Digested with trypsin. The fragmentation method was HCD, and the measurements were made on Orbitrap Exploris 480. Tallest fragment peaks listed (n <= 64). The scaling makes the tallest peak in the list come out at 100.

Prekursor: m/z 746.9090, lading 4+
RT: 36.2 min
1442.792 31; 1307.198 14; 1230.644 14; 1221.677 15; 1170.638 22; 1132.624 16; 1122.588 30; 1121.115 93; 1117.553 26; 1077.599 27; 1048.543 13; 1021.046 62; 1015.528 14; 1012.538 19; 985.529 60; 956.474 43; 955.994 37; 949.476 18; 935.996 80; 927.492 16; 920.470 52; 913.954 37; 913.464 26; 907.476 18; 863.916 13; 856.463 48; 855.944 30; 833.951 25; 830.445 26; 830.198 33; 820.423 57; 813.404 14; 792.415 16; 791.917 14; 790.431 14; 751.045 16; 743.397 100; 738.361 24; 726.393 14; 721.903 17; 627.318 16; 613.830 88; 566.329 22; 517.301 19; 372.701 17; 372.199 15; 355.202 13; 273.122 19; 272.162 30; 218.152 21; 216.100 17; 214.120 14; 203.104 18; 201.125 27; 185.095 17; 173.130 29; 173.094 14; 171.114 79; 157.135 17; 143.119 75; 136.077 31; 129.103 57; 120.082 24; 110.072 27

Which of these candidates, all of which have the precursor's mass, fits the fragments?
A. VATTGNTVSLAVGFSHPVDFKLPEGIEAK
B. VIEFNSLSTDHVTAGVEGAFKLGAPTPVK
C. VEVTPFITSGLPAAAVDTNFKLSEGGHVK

A.

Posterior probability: 90%
Ions assigned: 218.152 is y2+; 517.301 is y5+; 743.397 is y7+; 372.199 is y7++; 566.329 is y10++; 1442.792 is y13+; 721.903 is y13++; 790.431 is y14++; 833.951 is y15++; 907.476 is y16++; 935.996 is y17++; 985.529 is y18++; 1021.046 is y19++; 1077.599 is y20++; 1121.115 is y21++; 1170.638 is y22++; 171.114 is b2+; 272.162 is b3+; 1015.528 is b11+; 820.423 is b17++; 129.103 is y1-H2O+; 201.125 is y2-NH3+; 1012.538 is y19-NH3++; 355.202 is b4-H2O+; 627.318 is b7-H2O+; 726.393 is b8-H2O+; 813.404 is b9-H2O+; 927.492 is b10-NH3+; 143.119 is a2+; 173.094 is int AT; 185.095 is int TT-H2O; 203.104 is int TT; 216.100 is int NT; 273.122 is int TGN; 110.072 is Imm-H; 120.082 is Imm-F